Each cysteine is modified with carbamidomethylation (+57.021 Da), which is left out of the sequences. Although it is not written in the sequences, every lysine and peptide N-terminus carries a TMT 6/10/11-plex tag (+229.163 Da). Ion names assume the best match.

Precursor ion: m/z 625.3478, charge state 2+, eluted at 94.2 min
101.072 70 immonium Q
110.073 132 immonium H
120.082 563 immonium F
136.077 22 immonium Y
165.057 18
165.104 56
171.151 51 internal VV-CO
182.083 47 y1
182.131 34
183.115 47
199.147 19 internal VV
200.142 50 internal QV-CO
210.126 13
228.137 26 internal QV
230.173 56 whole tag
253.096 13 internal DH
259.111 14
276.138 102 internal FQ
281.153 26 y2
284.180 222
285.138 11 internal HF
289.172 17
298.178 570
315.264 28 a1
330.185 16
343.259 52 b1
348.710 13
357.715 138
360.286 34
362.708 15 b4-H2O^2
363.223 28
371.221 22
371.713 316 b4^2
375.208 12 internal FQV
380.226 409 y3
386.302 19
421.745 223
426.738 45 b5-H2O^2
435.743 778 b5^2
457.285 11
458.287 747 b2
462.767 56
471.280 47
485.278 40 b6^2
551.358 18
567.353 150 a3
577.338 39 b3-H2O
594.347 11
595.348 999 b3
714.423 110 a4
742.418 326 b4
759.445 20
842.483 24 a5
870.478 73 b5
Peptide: LDHFQVVY, 0.99
Mods: only the fixed ones
Formula: C57[13C]4H89N12[15N]O15
Matched intensity: 76%
Backbone bonds with an ion: 7 of 7
Species: Desulfitobacterium hafniense
Observed mass: 1248.681 Da
Specificity: one end was not made by the enzyme

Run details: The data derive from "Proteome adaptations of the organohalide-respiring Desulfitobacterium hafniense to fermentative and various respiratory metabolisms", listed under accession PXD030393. Source organism: Desulfitobacterium hafniense DCB-2. Experimental condition: strain: DCB-2; material: cells; extract: OFF-Gel peptide fraction; fraction: 04. Enzymatic digestion was performed using trypsin. The spectra come from Orbitrap Fusion Lumos, and fragmentation was by HCD.